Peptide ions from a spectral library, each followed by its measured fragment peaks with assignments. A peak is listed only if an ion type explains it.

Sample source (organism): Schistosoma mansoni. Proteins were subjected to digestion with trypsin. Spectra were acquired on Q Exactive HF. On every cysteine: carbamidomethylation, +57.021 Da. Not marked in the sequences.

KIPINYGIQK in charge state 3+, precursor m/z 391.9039
84.045 153 Imm-Q-NH3
84.081 373 Imm-K-NH3
86.097 999 Imm-L/I
87.055 158 Imm-N
101.071 165 Imm-Q
101.108 32 a1
129.102 436 y1-H2O
130.086 83 y1-NH3
136.075 579 Imm-Y
143.118 82 int(GI-CO)
147.113 93 y1
171.113 35 int(GI)
183.149 124 int(IP-CO)
211.144 84 int(IP)
224.175 65 b2-H2O
242.150 35 int(IQ)
242.186 67 b2
257.160 120 y2-H2O
258.144 248 y2-NH3
275.170 99 y2
322.212 62 b3-NH3
325.186 152 int(PIN)
339.238 131 b3
388.253 69 y3
424.328 137 a4
435.297 52 b4-NH3
445.276 302 y4
452.323 60 b4
549.340 108 b5-NH3
566.366 43 b5
608.340 191 y5
705.356 102 y6-NH3
722.382 51 y6
Confidence in the match: 99%

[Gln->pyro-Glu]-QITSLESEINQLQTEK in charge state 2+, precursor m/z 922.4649
129.102 67 y1-H2O
147.112 157 y1
173.128 135 int(SL-CO)
197.128 73 a2
201.122 86 int(SL)
225.123 64 b2
243.108 103 int(NQ)
243.134 100 int(LE)
276.155 47 y2
302.171 46 int(ITS)
326.171 338 b3
330.165 146 int(SLE)
356.192 67 int(INQ)
377.203 334 y3
395.191 754 b4-H2O
413.202 199 b4
484.251 77 int(NQLQ)
487.250 124 y4-H2O
488.233 213 y4-NH3
505.261 306 y4
508.276 562 b5-H2O
526.286 287 b5
618.345 307 y5
655.328 229 b6
729.379 83 y6-NH3
746.406 121 y6
860.445 754 y7
973.530 400 y8
1102.576 154 y9
1189.607 999 y10
1318.651 431 y11
Confidence in the match: 99%